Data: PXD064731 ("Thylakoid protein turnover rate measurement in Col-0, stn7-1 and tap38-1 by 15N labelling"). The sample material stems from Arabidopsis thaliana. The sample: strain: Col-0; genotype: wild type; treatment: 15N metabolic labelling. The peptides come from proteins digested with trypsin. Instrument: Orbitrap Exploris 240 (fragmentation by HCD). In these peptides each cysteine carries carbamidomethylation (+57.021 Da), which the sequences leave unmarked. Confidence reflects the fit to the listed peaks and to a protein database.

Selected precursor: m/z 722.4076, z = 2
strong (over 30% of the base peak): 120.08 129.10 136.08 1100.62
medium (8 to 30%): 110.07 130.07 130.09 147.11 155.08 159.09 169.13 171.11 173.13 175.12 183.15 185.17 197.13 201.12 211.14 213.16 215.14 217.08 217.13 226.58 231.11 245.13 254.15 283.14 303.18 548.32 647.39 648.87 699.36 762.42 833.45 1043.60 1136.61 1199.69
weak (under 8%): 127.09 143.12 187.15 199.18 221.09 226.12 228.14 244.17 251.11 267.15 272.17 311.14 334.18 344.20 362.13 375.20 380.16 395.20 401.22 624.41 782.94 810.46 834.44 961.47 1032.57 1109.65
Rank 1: FPVGPIADVPYLR, 99%
Calculated monoisotopic mass: 1442.7922 Da
Precursor error: +5.9 ppm
Explained intensity: 52%
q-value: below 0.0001
Measured neutral mass: 1442.801 Da
Residues the ladder does not order: P5-I6, P10-L12
Explained peaks:
175.12	y1 +R
548.32	y4 +PYL
647.39	y5 +V
762.42	y6 +D
833.45	y7 +A
1043.60	y9 +PI
1100.62	y10 +G
1199.69	y11 +V
648.87	y12++ +P
245.13	b2 +FP
344.20	b3 +V
401.22	b4 +G
217.13	a2
127.09	GP-CO internal
155.08	GP internal
169.13	PV-CO internal
183.15	PI-CO internal
197.13	PV internal
211.14	PI internal
254.15	PVG internal
120.08	immonium F
136.08	immonium Y